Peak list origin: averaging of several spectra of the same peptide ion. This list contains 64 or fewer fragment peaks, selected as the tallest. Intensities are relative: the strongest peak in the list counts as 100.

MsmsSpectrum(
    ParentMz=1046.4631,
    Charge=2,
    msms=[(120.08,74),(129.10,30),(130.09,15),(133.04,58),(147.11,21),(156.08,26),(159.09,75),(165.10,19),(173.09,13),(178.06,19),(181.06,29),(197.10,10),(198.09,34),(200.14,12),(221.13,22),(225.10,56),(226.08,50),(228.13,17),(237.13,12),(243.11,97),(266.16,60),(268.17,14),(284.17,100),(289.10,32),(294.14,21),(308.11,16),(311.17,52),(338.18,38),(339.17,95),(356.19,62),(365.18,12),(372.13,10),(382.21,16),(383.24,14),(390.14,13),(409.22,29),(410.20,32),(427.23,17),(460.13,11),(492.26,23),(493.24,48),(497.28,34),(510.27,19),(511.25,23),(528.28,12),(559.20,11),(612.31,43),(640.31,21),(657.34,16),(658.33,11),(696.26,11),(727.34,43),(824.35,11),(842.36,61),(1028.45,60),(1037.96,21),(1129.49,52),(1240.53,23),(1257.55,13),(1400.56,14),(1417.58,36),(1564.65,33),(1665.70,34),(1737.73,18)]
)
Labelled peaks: 147.11 (y1), 284.17 (y2), 383.24 (y3), 497.28 (y4), 612.31 (y5), 727.34 (y6), 842.36 (y7), 1028.45 (y8), 1129.49 (y9), 1257.55 (y10), 1417.58 (y11), 1564.65 (y12), 1665.70 (y13), 243.11 (b2), 356.19 (b3), 427.23 (b4), 528.28 (b5), 129.10 (y1-H2O), 130.09 (y1-NH3), 266.16 (y2-H2O), 824.35 (y7-H2O), 1240.53 (y10-NH3), 1400.56 (y11-NH3), 225.10 (b2-H2O), 226.08 (b2-NH3), 338.18 (b3-H2O), 339.17 (b3-NH3), 409.22 (b4-H2O), 410.20 (b4-NH3), 510.27 (b5-H2O), 511.25 (b5-NH3), 657.34 (b6-H2O), 1037.96 (p-NH3^2), 173.09 (AT internal), 200.14 (NL-CO internal), 228.13 (NL internal), 237.13 (VH internal), 289.10 (C(+57.02)Q internal), 308.11 (FC(+57.02) internal), 372.13 (C(+57.02)QT-H2O internal), 390.14 (C(+57.02)QT internal), 460.13 (DDDN internal), 120.08 (imm. F), 133.04 (imm. C(cam)), 159.09 (imm. W), 658.33 (b6-H2O iso1)
Top hit: QNLATFC(+57.02)QTWDDDNVHK
Match confidence: 99%
Elemental formula: C89H130N26O31S

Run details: Sample: Escherichia coli. Fragmentation type: HCD.